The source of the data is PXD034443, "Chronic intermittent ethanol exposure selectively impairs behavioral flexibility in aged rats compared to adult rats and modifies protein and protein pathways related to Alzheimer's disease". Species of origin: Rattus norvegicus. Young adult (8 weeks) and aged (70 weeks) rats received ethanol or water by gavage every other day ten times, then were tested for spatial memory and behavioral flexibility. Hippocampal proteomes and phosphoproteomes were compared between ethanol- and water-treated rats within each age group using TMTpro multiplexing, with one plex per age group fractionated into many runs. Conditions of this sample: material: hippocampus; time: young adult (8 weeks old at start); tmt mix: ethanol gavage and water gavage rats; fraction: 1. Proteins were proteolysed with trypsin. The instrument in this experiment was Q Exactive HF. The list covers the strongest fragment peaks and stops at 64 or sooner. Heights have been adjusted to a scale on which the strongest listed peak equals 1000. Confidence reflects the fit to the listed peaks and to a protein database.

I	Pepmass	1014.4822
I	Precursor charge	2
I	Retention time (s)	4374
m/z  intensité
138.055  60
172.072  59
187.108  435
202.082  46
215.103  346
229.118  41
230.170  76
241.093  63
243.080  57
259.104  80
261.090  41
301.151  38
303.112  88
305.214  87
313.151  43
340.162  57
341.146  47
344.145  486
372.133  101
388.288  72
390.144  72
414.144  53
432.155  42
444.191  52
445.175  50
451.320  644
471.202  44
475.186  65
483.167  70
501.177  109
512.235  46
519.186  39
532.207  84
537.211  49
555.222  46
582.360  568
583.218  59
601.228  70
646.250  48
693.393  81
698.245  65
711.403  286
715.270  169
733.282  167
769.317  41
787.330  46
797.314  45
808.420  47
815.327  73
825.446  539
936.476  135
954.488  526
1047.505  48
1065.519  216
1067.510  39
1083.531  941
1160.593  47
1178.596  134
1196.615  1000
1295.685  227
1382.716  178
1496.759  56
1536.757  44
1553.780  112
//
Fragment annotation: int GN at 172.072, a2 at 187.108, int NS at 202.082, b2 at 215.103, int VE at 229.118, int GNS-H2O at 241.093, int EM-H2O at 243.080, int GNS at 259.104, int EM at 261.090, int NSV at 301.151, int MGN at 303.112, whole tag at 305.214, b3 at 344.145, int MGNS at 390.144, int EMGN at 432.155, y1 at 451.320, b4 at 475.186, b5 at 532.207, y2 at 582.360, b6 at 646.250, y3-H2O at 693.393, y3 at 711.403, b7-H2O at 715.270, b7 at 733.282, y4-NH3 at 808.420, b8-NH3 at 815.327, y4 at 825.446, y5-H2O at 936.476, y5 at 954.488, y6-H2O at 1065.519, y6 at 1083.531, y7-H2O at 1178.596, y7 at 1196.615, y8 at 1295.685, y9 at 1382.716, y10 at 1496.759, y11-NH3 at 1536.757, y11 at 1553.780
First choice: DVEMGNSVIEENEMK[TMTpro] [99%]
Chemical formula: C77[13C]7H139N19[15N]2O32S2
Precursor error: -0.7 ppm
Matched intensity: 85%
Cleavages seen: 13 of 14
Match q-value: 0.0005
Organism: Rattus norvegicus
Neutral mass: 2026.950 Da